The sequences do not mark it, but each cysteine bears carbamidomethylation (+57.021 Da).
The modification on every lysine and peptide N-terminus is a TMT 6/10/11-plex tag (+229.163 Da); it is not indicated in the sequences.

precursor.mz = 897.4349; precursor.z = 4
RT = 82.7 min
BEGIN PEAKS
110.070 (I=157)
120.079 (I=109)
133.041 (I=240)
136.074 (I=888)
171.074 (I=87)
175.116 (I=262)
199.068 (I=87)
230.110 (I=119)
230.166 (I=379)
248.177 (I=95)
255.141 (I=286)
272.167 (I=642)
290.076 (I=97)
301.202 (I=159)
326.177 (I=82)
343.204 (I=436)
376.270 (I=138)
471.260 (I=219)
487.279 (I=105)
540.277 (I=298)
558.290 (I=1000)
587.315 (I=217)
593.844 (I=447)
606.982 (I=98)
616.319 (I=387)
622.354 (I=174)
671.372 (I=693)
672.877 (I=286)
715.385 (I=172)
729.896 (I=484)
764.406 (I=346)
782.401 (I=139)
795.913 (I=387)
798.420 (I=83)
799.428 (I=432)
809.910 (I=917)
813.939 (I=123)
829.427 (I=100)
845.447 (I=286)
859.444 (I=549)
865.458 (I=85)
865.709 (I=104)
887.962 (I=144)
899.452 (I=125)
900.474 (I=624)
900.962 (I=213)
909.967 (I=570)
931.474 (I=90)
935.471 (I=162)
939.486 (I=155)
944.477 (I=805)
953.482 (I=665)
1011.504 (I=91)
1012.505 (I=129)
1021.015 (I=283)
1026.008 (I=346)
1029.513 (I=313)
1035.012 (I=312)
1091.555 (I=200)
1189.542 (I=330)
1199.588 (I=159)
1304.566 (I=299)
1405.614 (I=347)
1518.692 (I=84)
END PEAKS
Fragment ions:
imm C(cam) 133.04
imm Y 136.07
y1+ 175.12
internal TQ 230.11
intact tag 230.17
y2-NH3+ 255.14
y2+ 272.17
internal CE 290.08
b1+ 301.20
y3-NH3+ 326.18
y3+ 343.20
y4+ 471.26
b2+ 487.28
y5-H2O+ 540.28
y5+ 558.29
b6++ 593.84
b3+ 616.32
b7++ 622.35
y6+ 671.37
b8++ 672.88
b4+ 715.39
b9++ 729.90
y7-NH3+ 782.40
y7+ 799.43
b10++ 809.91
b5+ 829.43
b11++ 859.44
y8+ 900.47
b12-H2O++ 900.96
b12++ 909.97
b13-H2O++ 944.48
b13++ 953.48
y9-H2O+ 1011.50
b14-H2O++ 1026.01
y9+ 1029.51
b14++ 1035.01
b15++ 1091.56
y10+ 1189.54
b17++ 1199.59
y11+ 1304.57
y12+ 1405.61
y13+ 1518.69
Proposed peptide: AWEVNKGTNCVTSYLTDCETQLSQAPR, secure, 99%
Modified residues: only the fixed ones
Molecular formula: C147[13C]8H246N40[15N]2O51S2
Monoisotopic mass: 3585.7598 Da
Mass error: -13.7 ppm
Explained intensity: 81%
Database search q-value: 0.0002
Source protein: Fatty-acid amide hydrolase 1 (Faah, O08914)
Location: 104-130
Species: Mus musculus
Precursor neutral mass: 3585.710 Da
Order not fixed by the main ion series: none

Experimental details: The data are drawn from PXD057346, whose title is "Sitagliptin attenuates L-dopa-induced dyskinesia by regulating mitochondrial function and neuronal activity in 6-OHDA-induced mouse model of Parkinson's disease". Source species: Mus musculus. Proteins were proteolysed with trypsin. Note that the data were acquired on Orbitrap Exploris 240 with HCD fragmentation.